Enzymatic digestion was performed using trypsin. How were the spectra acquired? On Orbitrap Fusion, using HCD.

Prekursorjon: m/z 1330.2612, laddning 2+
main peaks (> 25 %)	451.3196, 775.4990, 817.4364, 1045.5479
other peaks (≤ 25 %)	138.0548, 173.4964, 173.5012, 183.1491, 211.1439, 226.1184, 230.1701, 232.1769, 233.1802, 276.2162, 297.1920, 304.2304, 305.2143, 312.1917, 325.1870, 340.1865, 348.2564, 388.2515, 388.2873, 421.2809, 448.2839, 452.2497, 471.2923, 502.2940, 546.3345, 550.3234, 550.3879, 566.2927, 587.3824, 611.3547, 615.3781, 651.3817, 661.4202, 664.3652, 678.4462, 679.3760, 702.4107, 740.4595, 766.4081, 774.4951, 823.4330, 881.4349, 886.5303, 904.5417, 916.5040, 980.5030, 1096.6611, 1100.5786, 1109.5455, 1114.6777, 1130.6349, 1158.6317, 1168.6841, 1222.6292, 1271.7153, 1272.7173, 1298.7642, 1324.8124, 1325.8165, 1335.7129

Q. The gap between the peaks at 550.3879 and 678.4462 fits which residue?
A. A difference of 128.0583 is observed; it matches glutamine (Q), residue mass 128.0586.

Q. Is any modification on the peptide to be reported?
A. Yes, this peptide carries a TMTpro tag on the N-terminus, oxidation on M1 and a TMTpro tag on K18.

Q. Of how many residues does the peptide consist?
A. 18 residues long.

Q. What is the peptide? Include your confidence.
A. (+304.21)-M(+15.99)NLSDVELIPLPLEPQVK(+304.21) [firm, 99%]

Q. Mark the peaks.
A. 451.3196 y1, 550.3879 y2, 678.4462 y3, 775.4990 y4, 904.5417 y5, 1114.6777 y7, 1324.8124 y9, 452.2497 b1, 566.2927 b2, 679.3760 b3, 766.4081 b4, 881.4349 b5, 980.5030 b6, 1109.5455 b7, 1222.6292 b8, 1335.7129 b9, 661.4202 y3-NH3, 886.5303 y5-H2O, 1096.6611 y7-H2O, 502.2940 b2-CH4SO, 615.3781 b3-CH4SO, 702.4107 b4-CH4SO, 817.4364 b5-CH4SO, 916.5040 b6-CH4SO, 1045.5479 b7-CH4SO, 1158.6317 b8-CH4SO, 1271.7153 b9-CH4SO, 651.3817 a3, 183.1491 internal IP-CO, 211.1439 internal IP, 226.1184 internal PQ, 325.1870 internal PQV, 340.1865 internal PLE, 421.2809 internal IPLP, 550.3234 internal PLPLE, 664.3652 internal PLEPQV, 305.2143 intact tag, 1272.7173 b9-CH4SO M+1

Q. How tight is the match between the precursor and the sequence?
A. The computed m/z is 1330.2654; the error is therefore -3.2 ppm.